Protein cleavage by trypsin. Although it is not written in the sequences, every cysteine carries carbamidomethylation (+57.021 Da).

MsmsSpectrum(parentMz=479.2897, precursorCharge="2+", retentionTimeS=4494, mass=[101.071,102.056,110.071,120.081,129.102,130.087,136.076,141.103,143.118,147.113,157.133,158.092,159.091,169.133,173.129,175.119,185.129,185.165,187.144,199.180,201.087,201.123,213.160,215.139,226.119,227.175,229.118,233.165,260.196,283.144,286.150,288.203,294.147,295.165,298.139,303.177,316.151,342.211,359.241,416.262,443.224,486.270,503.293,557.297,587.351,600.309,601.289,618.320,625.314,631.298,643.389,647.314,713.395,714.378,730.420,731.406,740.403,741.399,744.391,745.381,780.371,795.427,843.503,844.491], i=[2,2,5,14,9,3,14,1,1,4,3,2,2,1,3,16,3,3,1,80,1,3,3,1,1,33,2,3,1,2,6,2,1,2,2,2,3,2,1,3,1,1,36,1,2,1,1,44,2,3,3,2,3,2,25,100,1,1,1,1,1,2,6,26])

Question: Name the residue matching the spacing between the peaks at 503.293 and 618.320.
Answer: Difference 115.027, in line with aspartate (D) (residue mass 115.027).

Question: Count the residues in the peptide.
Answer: 8 residues.

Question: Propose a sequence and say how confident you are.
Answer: ILIDSIQR [99%]

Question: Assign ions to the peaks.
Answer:
ion	m/z
Q immonium	101.071
y1-NH3	158.092
int(SI-CO)	173.129
y1	175.119
a2	199.180
int(SI)	201.123
b2	227.175
int(ID)	229.118
y2-NH3	286.150
int(IDS-H2O)	298.139
y2	303.177
int(IDS)	316.151
y3	416.262
y4-NH3	486.270
y4	503.293
y5-H2O	600.309
y5-NH3	601.289
y5	618.320
y6-H2O	713.395
y6-NH3	714.378
y6	731.406
y7	844.491
Likely also present: ILSGNLALR (2+), giving y2 288.203, y3 359.241, y6 643.389, y7 730.420, y8 843.503